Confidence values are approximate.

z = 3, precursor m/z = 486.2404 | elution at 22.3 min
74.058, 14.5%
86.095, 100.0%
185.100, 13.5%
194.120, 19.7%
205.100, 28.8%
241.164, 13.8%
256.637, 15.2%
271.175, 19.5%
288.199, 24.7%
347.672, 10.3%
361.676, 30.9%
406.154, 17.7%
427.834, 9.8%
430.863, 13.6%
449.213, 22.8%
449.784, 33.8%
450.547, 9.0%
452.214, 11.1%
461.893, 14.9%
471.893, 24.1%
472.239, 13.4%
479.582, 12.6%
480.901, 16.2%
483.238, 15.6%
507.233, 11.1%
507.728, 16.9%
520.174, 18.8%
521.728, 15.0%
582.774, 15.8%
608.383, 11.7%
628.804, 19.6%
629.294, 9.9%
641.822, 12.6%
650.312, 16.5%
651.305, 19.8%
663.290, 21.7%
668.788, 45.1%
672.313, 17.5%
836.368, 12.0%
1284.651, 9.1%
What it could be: not identified
Measured neutral mass: 1455.699 Da

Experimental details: Protease used: trypsin. Ion dissociation was performed by CID.